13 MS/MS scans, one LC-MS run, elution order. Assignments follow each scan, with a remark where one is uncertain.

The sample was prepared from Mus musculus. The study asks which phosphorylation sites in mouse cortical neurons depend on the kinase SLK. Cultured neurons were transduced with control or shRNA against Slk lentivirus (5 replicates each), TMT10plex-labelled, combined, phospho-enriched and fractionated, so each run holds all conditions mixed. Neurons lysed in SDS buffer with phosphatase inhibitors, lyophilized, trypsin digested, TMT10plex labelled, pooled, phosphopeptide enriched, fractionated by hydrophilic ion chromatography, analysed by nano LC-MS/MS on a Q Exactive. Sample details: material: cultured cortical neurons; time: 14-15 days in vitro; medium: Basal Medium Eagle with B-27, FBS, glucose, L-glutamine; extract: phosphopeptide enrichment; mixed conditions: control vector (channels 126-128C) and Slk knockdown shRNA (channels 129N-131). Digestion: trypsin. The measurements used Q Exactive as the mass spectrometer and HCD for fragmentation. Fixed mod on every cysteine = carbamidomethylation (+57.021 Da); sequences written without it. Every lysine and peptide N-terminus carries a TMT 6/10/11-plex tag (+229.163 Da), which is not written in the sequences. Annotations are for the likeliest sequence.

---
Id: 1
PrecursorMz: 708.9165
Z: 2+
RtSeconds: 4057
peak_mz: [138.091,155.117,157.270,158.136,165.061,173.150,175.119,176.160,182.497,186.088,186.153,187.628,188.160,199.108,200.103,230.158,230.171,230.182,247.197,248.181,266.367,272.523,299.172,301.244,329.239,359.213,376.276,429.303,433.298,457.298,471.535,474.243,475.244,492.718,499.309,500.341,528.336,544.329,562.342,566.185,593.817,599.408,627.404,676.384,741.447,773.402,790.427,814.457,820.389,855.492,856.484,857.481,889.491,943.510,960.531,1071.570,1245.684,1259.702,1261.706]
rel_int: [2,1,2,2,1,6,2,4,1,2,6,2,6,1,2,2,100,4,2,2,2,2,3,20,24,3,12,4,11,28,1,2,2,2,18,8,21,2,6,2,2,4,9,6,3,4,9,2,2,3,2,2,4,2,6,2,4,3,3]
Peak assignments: y1 +K = 376.276 | y2 +G = 433.298 | y3 +Q[+0.9840] = 562.342 | y4 +N = 676.384 | y5 +N = 790.427 | y6 +V = 889.491 | y7 +A = 960.531 | b1 +V = 329.239 | b2 +Q = 457.298 | b3 +A = 528.336 | b4 +V = 627.404 | b5 +N = 741.447 | b6 +N = 855.492 | y3-H2O = 544.329 | y5-NH3 = 773.402 | y7-NH3 = 943.510 | y8-NH3 = 1071.570 | a1 = 301.244 | a2 = 429.303 | a3 = 500.341 | a4 = 599.408 | internal-QA = 200.103 | internal-QAV = 299.172 | cleaved tag = 230.171
Peptide: VQAVNNQ[+0.9840]GK [almost certain, 99%]

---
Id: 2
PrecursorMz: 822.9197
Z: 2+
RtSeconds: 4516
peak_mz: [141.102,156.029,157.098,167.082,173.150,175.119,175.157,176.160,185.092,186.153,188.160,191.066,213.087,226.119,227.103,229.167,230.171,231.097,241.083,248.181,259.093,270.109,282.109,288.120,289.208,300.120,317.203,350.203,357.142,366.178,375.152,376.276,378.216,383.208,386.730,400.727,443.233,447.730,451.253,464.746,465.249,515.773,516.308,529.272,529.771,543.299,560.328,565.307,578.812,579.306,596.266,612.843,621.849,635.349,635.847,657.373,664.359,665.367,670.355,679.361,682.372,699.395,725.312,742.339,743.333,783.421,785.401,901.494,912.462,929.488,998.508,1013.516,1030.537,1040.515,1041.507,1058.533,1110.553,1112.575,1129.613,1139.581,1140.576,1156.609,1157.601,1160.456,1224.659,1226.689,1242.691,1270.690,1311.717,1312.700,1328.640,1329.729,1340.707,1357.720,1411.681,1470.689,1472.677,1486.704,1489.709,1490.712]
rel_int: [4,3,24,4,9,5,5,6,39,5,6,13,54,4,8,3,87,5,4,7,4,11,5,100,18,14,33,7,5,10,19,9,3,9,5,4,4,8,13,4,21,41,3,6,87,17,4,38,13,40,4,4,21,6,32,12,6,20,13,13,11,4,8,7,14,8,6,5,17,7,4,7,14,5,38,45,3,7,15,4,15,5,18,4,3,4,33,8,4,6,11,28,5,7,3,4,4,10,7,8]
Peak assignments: y2 +DG = 191.066 | y3 +P = 288.120 | y4 +S = 375.152 | y12 = 1328.640 | b1 +S = 317.203 | b3 +PE = 543.299 | b4 +R = 699.395 | b6 +TE = 929.488 | b6++ = 465.249 | b7 +E = 1058.533 | b7++ = 529.771 | b8 +V = 1157.601 | b8++ = 579.306 | b9 +L = 1270.690 | b9++ = 635.847 | b10 +S = 1357.720 | b10++ = 679.361 | b12++ +PD = 785.401 | y3-H2O = 270.109 | y4-H2O = 357.142 | b4-NH3 = 682.372 | b5-NH3 = 783.421 | b6-NH3 = 912.462 | b7-H2O = 1040.515 | b7-NH3 = 1041.507 | b8-NH3 = 1140.576 | b10-H2O++ = 670.355 | a1 = 289.208 | a6 = 901.494 | a7 = 1030.537 | a8 = 1129.613 | a9 = 1242.691 | a10 = 1329.729 | internal-SP-CO = 157.098 | internal-SP-H2O = 167.082 | internal-SP = 185.092 | internal-PD = 213.087 | internal-PE = 227.103 | internal-TE = 231.097 | internal-EE-H2O = 241.083 | internal-EE = 259.093 | internal-SPD-H2O = 282.109 | internal-SPD = 300.120 | internal-PER = 383.208 | internal-PERTEE = 742.339 | cleaved tag = 230.171
Peptide: SPERTEEVLSPDG [almost certain, 99%]

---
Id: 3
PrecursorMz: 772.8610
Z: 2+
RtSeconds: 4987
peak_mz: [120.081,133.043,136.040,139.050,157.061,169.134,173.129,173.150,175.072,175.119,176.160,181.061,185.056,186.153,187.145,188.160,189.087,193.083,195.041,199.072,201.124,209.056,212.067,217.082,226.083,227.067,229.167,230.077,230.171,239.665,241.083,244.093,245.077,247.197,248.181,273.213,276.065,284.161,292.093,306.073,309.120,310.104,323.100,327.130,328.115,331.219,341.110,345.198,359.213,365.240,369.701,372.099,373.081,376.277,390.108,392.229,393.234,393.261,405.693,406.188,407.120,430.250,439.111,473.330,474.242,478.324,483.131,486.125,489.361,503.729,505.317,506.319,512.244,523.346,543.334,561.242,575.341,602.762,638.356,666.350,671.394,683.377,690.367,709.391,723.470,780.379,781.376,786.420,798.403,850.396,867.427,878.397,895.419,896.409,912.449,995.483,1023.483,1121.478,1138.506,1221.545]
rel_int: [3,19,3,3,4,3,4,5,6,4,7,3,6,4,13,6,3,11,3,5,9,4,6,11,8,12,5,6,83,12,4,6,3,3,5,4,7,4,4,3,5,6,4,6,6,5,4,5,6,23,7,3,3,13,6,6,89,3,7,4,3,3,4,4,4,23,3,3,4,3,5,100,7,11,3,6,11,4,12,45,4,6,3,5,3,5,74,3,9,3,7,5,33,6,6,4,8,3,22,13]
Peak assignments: y2 +SS = 193.083 | b1 +Y = 393.234 | b2 +I = 506.319 | b3 +C = 666.350 | b4 +D = 781.376 | b5 +N = 895.419 | b6 +Q = 1023.483 | b7 +D = 1138.506 | y2-H2O = 175.072 | b5-NH3 = 878.397 | b7-NH3 = 1121.478 | b8-H2O = 1221.545 | a1 = 365.240 | a2 = 478.324 | a3 = 638.356 | a5 = 867.427 | a6 = 995.483 | internal-IS-CO = 173.129 | internal-DT-CO = 189.087 | internal-DT-H2O = 199.072 | internal-IS = 201.124 | internal-DT = 217.082 | internal-DN = 230.077 | internal-QD = 244.093 | internal-CD = 276.065 | internal-CDN = 390.108 | immonium C(cam) = 133.043 | cleaved tag = 230.171
Peptide: YICDNQDTISS [almost certain, 99%]

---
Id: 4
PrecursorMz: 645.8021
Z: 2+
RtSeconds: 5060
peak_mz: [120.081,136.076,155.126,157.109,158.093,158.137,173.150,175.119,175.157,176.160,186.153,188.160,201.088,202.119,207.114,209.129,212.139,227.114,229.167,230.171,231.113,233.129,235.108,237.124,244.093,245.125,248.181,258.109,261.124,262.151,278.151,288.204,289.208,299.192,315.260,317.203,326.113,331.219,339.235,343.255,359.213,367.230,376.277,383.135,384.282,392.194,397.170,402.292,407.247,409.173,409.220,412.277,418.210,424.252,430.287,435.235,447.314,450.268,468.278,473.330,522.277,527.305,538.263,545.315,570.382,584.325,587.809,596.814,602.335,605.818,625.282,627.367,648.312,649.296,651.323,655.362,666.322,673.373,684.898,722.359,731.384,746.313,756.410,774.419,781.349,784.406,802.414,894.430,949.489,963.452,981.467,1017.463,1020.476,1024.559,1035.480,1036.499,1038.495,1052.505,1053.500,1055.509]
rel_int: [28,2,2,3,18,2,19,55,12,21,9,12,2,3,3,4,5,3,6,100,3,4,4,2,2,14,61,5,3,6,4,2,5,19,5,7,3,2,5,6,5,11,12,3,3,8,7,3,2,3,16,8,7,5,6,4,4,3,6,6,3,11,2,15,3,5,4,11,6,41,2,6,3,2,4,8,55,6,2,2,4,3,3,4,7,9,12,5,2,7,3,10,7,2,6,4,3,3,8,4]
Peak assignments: y1 +R = 175.119 | y2 +S = 262.151 | y3 +F = 409.220 | y4 +E = 538.263 | y6 +GA = 666.322 | y7 +D = 781.349 | y8 +L = 894.430 | b1 +S[+79.9663] = 397.170 | b3 +LD = 625.282 | y1-H2O = 157.109 | y1-NH3 = 158.093 | y2-NH3 = 245.125 | y3-NH3 = 392.194 | y4-NH3++ = 261.124 | y6-H2O = 648.312 | y6-NH3 = 649.296 | b2-H3PO4 = 412.277 | b3-H3PO4 = 527.305 | b4-H3PO4 = 584.325 | b5-H3PO4 = 655.362 | b6-H3PO4 = 784.406 | precursor-H3PO4++ = 596.814 | internal-DGA = 244.093 | internal-GAE = 258.109 | immonium F = 120.081 | cleaved tag = 230.171
Peptide: S[+79.9663]LDGAEFSR [almost certain, 99%]

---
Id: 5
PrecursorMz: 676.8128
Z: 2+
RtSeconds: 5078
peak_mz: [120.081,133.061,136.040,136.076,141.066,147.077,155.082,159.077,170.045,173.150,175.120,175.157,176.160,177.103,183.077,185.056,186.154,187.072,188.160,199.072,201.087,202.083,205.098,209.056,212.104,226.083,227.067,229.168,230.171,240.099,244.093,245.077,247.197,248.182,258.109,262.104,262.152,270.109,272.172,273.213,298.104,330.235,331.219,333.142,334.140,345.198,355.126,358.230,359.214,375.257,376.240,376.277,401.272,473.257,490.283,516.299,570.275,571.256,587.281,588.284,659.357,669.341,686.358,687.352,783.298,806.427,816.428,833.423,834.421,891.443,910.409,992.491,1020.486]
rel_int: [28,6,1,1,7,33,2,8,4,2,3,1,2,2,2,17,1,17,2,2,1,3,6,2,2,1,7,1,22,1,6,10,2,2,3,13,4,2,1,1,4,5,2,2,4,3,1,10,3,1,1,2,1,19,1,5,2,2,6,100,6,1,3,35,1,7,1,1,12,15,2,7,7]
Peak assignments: y1 +Q = 147.077 | y2 +D = 262.104 | y3 +A = 333.142 | b1 +Q[+0.9840] = 359.214 | b2 +N = 473.257 | b3 +D = 588.284 | b4 +V = 687.352 | b5 +F = 834.421 | b6 +G = 891.443 | b7 +E = 1020.486 | y2-H2O = 244.093 | y2-NH3 = 245.077 | b3-H2O = 570.275 | b3-NH3 = 571.256 | b4-H2O = 669.341 | a1 = 331.219 | a4 = 659.357 | a5 = 806.427 | a7 = 992.491 | internal-GE-CO = 159.077 | internal-FG-CO = 177.103 | internal-EA-H2O = 183.077 | internal-GE = 187.072 | internal-EA = 201.087 | internal-FG = 205.098 | internal-GEA-H2O = 240.099 | internal-GEA = 258.109 | internal-FGE = 334.140 | immonium F = 120.081 | cleaved tag = 230.171
Peptide: Q[+0.9840]NDVFGEADQ [about even, 60%]; else QN[+0.9840]DVFGEADQ [about even, 40%]
The peaks do not settle the modification site.

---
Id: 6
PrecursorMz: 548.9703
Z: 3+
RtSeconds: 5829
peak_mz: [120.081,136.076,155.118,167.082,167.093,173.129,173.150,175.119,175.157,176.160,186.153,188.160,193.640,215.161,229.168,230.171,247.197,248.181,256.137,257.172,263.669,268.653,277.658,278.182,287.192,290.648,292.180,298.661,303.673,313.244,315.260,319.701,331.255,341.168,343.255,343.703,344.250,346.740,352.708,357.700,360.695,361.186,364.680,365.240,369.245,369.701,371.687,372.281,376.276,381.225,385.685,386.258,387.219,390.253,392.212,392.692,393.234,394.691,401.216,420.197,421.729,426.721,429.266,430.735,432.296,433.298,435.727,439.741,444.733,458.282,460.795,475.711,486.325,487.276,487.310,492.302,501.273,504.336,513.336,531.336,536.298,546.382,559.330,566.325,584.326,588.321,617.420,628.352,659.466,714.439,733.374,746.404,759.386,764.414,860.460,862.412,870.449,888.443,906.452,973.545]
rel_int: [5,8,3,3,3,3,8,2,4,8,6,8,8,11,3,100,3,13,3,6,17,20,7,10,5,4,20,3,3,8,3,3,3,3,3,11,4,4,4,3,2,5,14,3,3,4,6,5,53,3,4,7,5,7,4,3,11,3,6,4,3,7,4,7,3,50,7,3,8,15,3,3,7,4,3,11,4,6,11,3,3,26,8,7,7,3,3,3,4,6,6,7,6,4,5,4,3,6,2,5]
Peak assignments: y1 +K = 376.276 | y2 +G = 433.298 | y3 +L = 546.382 | y4 +L = 659.466 | b1++ +R = 193.640 | b4++ +AS[+79.9663]G = 341.168 | y5-NH3++ = 365.240 | b3-H3PO4++ = 263.669 | b4-H3PO4++ = 292.180 | b5-H3PO4++ = 357.700 | b6-H3PO4++ = 401.216 | b7-H3PO4++ = 444.733 | b8-H3PO4++ = 501.273 | cleaved tag = 230.171
Peptide: RAS[+79.9663]GMSSLLGK [highly likely, 90%]

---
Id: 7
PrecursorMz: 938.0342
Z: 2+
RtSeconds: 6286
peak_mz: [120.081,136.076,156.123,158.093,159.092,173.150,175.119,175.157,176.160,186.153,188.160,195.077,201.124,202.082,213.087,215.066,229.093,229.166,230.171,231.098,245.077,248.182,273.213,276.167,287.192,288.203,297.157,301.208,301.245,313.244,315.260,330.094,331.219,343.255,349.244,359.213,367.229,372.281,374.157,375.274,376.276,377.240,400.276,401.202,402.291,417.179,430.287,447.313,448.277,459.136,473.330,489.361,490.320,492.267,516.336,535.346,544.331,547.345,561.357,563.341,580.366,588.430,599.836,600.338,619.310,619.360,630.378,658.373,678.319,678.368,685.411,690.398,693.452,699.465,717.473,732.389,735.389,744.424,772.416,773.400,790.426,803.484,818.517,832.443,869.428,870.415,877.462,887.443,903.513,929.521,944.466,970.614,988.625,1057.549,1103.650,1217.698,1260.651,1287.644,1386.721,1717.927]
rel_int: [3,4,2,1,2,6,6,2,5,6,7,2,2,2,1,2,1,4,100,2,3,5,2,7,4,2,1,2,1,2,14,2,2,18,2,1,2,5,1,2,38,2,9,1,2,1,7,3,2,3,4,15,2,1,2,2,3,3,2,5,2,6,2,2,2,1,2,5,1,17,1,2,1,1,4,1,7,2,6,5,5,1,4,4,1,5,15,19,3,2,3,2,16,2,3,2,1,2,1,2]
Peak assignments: y1 +K = 376.276 | y2 +L = 489.361 | y3 +V = 588.430 | y4 +E = 717.473 | y5 +T = 818.517 | y7 +GL = 988.625 | y8 +N[+0.9840] = 1103.650 | y9 +N = 1217.698 | b1 +I = 343.255 | b2 +S = 430.287 | b3 +N = 544.331 | b4 +N = 658.373 | b5 +N = 772.416 | b6 +N[+0.9840] = 887.443 | b7 +G = 944.466 | b8 +L = 1057.549 | b10 +TE = 1287.644 | b11 +V = 1386.721 | y4-H2O = 699.465 | y7-H2O = 970.614 | b6-H2O = 869.428 | b6-NH3 = 870.415 | a1 = 315.260 | a2 = 402.291 | a3 = 516.336 | a4 = 630.378 | a5 = 744.424 | precursor-NH3++ = 929.521 | internal-GLTE = 401.202 | cleaved tag = 230.171
Peptide: ISNNNN[+0.9840]GLTEVLK [almost certain, 99%]

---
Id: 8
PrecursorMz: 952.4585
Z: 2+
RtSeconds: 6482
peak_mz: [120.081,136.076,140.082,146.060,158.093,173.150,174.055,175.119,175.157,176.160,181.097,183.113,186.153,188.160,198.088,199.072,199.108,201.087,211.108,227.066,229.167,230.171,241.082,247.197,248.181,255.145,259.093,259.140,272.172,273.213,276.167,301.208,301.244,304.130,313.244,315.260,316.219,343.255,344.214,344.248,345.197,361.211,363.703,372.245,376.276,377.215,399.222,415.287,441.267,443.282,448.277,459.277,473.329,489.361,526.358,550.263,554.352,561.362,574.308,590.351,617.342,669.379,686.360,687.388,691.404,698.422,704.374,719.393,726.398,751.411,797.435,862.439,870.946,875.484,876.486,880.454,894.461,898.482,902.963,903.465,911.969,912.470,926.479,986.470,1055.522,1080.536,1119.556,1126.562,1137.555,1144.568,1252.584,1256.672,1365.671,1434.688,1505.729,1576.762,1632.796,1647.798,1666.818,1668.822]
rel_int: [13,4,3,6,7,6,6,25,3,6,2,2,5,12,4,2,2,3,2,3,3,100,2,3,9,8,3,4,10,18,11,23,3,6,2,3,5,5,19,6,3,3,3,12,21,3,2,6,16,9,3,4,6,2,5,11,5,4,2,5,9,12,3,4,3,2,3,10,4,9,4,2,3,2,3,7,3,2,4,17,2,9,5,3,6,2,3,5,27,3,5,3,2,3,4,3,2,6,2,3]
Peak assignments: y1 +R = 175.119 | y2 +P = 272.172 | y5 +PTF = 617.342 | b1 +N = 344.214 | b2 +V = 443.282 | b3 +F = 590.351 | b4 +E = 719.393 | b6 +VG = 875.484 | y1-NH3 = 158.093 | y2-NH3 = 255.145 | y6-H3PO4 = 686.360 | y10-H3PO4 = 986.470 | a1 = 316.219 | a2 = 415.287 | a4 = 691.404 | immonium F = 120.081 | cleaved tag = 230.171 | b6 iso1 = 876.486
Peptide: NVFEVGAGDS[+79.9663]PTFPR at M+2 [almost certain, 98%]

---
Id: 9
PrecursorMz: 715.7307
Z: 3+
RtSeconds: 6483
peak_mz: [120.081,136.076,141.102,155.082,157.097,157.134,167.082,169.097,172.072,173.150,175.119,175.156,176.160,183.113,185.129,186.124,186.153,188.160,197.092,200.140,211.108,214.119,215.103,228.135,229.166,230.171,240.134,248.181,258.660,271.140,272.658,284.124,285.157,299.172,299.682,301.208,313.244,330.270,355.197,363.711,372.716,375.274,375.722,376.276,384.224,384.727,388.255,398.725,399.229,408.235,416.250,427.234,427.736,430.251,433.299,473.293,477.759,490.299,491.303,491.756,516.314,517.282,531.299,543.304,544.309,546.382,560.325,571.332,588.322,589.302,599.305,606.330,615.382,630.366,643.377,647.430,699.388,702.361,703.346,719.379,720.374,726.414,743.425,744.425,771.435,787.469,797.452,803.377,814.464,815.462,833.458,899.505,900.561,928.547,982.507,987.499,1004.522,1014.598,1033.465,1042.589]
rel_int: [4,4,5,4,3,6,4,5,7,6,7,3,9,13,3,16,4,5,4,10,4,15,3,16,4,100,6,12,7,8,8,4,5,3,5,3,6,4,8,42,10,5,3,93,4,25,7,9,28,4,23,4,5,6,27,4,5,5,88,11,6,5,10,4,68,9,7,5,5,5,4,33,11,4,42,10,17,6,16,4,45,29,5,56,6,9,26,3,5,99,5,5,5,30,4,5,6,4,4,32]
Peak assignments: y1 +K = 376.276 | y2 +D = 491.303 | y3 +N[+0.9840] = 606.330 | y4 +N = 720.374 | y5 +I = 833.458 | y7 +GN = 1004.522 | b1 +W = 416.250 | b2 +Q = 544.309 | b3 +V = 643.377 | b4 +T = 744.425 | b5 +A = 815.462 | b6 +I = 928.547 | b7 +N = 1042.589 | y2-H2O = 473.293 | y3-H2O = 588.322 | y3-NH3 = 589.302 | y4-H2O = 702.361 | y4-NH3 = 703.346 | y7-NH3 = 987.499 | b4-H2O = 726.414 | b5-H2O = 797.452 | a1 = 388.255 | a2 = 516.314 | a3 = 615.382 | a5 = 787.469 | a7 = 1014.598 | internal-VG = 157.097 | internal-AI-CO = 157.134 | internal-GN = 172.072 | internal-AI = 185.129 | internal-NV-CO = 186.124 | internal-QV-CO = 200.140 | internal-NV = 214.119 | internal-QV = 228.135 | internal-NVG = 271.140 | internal-GNI = 285.157 | internal-AIN = 299.172 | internal-INVG = 384.224 | cleaved tag = 230.171
Peptide: WQVTAINVGNINN[+0.9840]DK [almost certain, 99%]

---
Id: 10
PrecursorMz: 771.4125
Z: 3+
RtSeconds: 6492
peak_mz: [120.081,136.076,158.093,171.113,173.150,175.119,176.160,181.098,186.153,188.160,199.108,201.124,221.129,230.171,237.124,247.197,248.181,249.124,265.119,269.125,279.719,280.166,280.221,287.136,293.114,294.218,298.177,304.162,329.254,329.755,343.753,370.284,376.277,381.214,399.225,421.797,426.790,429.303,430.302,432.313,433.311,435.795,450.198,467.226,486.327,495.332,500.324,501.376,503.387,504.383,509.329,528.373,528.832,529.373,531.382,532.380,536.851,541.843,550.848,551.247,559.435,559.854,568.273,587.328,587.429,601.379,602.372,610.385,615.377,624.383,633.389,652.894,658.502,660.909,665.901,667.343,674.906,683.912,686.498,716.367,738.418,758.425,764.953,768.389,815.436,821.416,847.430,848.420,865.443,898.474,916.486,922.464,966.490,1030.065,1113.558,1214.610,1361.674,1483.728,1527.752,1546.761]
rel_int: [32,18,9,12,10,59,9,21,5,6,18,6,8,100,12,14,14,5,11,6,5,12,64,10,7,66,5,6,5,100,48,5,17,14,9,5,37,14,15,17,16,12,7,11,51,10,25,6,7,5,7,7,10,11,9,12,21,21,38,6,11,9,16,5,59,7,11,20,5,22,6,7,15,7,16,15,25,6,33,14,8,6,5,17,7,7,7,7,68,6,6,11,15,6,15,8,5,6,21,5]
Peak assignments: y1 +R = 175.119 | y2 +Q[+0.9840] = 304.162 | y3 +Y = 467.226 | y4 +T = 568.273 | y5 +V = 667.343 | b1 +K = 587.429 | b1++ = 294.218 | b2 +V = 686.498 | b2++ = 343.753 | b4++ +PS = 435.795 | b5++ +F = 509.329 | b6++ +T = 559.854 | b7++ +F = 633.389 | b8++ +T = 683.912 | y1-NH3 = 158.093 | y2-NH3 = 287.136 | y3-NH3 = 450.198 | y4-NH3 = 551.247 | y7-H3PO4 = 847.430 | y13-H3PO4 = 1527.752 | b4-H2O++ = 426.790 | b5-H2O++ = 500.324 | b6-H2O++ = 550.848 | b7-H2O++ = 624.383 | b8-H2O++ = 674.906 | a1 = 559.435 | a2 = 658.502 | precursor-H3PO4+++ = 738.418 | immonium F = 120.081 | immonium Y = 136.076 | cleaved tag = 230.171
Peptide: KVPSFTFTPT[+79.9663]VTYQ[+0.9840]R at M+1 [about even, 40%]

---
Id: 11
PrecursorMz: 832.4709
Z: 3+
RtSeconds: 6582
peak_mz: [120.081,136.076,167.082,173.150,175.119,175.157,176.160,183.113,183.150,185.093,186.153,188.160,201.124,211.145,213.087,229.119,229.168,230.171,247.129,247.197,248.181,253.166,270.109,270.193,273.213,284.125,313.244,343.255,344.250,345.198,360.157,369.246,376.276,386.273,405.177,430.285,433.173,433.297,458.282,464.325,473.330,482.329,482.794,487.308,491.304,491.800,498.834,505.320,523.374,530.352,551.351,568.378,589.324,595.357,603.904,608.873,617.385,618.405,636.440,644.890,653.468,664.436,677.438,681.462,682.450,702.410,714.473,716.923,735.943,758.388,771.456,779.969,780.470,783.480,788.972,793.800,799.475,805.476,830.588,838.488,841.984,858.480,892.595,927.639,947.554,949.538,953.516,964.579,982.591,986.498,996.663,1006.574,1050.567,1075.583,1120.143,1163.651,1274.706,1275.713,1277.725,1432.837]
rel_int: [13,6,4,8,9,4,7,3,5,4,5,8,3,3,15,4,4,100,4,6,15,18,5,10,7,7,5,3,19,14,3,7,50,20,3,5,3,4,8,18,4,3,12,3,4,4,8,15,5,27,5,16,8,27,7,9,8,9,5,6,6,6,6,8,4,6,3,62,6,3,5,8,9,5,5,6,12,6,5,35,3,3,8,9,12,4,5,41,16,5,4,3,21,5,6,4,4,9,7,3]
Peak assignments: y1 +K = 376.276 | y2 +E = 505.320 | y2++ = 253.166 | y3 +L = 618.405 | y5 +GY = 838.488 | y6 +D = 953.516 | y7 +P = 1050.567 | y8 +I = 1163.651 | y10 +IR = 1432.837 | y10++ = 716.923 | y13++ +PAD = 858.480 | b1 +R = 386.273 | y2-H2O = 487.308 | y15-H3PO4++ = 949.538 | b2-NH3 = 482.329 | b3-H3PO4 = 568.378 | b4-H3PO4 = 681.462 | b7-H3PO4 = 964.579 | b7-H3PO4++ = 482.794 | b9-H3PO4++ = 617.385 | b12-H3PO4++ = 779.969 | precursor-H3PO4+++ = 799.475 | internal-PDG = 270.109 | internal-PAD = 284.125 | internal-PDGY = 433.173 | immonium Y = 136.076 | cleaved tag = 230.171 | b12-H3PO4++ iso1 = 780.470
Peptide: RLS[+79.9663]LPADIRIPDGYLEK at M+1 [almost certain, 99%]

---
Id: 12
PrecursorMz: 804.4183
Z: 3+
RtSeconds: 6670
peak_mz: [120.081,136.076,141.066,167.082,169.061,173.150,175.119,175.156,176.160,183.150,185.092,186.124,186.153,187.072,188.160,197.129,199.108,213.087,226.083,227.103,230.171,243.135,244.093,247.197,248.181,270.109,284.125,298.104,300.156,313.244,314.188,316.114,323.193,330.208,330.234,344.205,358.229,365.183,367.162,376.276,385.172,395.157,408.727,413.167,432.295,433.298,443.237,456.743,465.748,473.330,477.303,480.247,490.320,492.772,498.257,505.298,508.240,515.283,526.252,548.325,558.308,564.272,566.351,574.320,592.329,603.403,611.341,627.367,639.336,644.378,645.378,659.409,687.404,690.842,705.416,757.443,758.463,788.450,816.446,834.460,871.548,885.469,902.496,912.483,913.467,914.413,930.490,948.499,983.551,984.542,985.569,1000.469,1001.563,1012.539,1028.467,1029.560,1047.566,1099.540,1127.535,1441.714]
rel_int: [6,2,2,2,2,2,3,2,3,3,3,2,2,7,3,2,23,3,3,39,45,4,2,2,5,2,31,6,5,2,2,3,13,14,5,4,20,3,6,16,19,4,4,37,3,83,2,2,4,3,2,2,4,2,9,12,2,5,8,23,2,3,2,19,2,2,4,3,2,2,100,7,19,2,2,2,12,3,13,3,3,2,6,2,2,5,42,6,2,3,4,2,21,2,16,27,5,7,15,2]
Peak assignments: y1 +K = 376.276 | y2 +G = 433.298 | y3 +D = 548.325 | y4 +P = 645.378 | y4++ = 323.193 | y5 +L = 758.463 | y6 +L = 871.548 | b1 +Q = 358.229 | b2 +F = 505.298 | b6 = 1028.467 | b7 +V = 1127.535 | y4-H2O = 627.367 | y4-H2O++ = 314.188 | b3-H3PO4 = 574.320 | b4-H3PO4 = 687.404 | b5-H3PO4 = 816.446 | b6-H3PO4 = 930.490 | b7-H3PO4 = 1029.560 | b11-H3PO4 = 1441.714 | a1 = 330.234 | a2 = 477.303 | a6 = 1000.469 | a7 = 1099.540 | internal-EG-H2O = 169.061 | internal-PD-CO = 185.092 | internal-EG = 187.072 | internal-VP = 197.129 | internal-PE-CO = 199.108 | internal-PD = 213.087 | internal-EN-H2O = 226.083 | internal-PE = 227.103 | internal-LE = 243.135 | internal-EN = 244.093 | internal-PDG = 270.109 | internal-PEG = 284.125 | internal-EGE-H2O = 298.104 | internal-GEL = 300.156 | internal-EGE = 316.114 | internal-PEGE = 413.167 | internal-PEGEL = 526.252 | internal-PEGELL = 639.336 | immonium F = 120.081 | cleaved tag = 230.171
Peptide: QFS[+79.9663]LENVPEGELLPDGK at M+1 [almost certain, 99%]

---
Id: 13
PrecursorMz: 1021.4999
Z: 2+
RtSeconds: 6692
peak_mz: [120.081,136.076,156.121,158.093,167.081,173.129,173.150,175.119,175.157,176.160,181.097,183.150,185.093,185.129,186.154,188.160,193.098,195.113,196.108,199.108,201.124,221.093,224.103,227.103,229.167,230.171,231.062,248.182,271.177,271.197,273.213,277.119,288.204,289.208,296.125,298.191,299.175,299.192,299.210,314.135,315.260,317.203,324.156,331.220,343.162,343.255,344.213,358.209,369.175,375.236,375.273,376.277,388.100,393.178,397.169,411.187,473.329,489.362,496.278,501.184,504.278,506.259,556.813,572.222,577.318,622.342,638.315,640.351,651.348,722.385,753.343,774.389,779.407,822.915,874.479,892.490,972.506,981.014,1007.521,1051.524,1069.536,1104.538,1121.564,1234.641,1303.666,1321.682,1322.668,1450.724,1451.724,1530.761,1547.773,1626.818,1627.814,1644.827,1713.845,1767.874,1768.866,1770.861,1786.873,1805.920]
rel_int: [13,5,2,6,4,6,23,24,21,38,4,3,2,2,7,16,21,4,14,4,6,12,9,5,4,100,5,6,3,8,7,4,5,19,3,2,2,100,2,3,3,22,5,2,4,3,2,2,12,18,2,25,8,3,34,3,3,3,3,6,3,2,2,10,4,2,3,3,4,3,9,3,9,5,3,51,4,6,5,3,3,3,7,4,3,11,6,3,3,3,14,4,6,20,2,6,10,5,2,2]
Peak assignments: y1 +R = 175.119 | y2 +L = 288.204 | y3 +S = 375.236 | y4 +E = 504.278 | y5 +F = 651.348 | y6 +A = 722.385 | y7 +G = 779.407 | y8 +L = 892.490 | y9 +D = 1007.521 | y10 +N = 1121.564 | y11 +L = 1234.641 | y12 +S = 1321.682 | y13 +E = 1450.724 | y14 +P = 1547.773 | y14++ = 774.389 | y15 +P = 1644.827 | y15++ = 822.915 | b1 +S[+79.9663] = 397.169 | y1-NH3 = 158.093 | y2-NH3 = 271.177 | y3-NH3 = 358.209 | y8-H2O = 874.479 | y10-NH3 = 1104.538 | y12-H2O = 1303.666 | y14-NH3 = 1530.761 | y15-H2O = 1626.818 | y15-NH3 = 1627.814 | b4-H3PO4 = 622.342 | b8-H3PO4 = 1051.524 | a1 = 369.175 | internal-PES-H2O = 296.125 | internal-PES = 314.135 | internal-PPE = 324.156 | internal-LND = 343.162 | internal-PPES = 411.187 | internal-PPESLN = 638.315 | immonium F = 120.081 | cleaved tag = 230.171 | y13 iso1 = 1451.724
Peptide: S[+79.9663]PPESLNDLGAFESLR at M+1 [almost certain, 99%]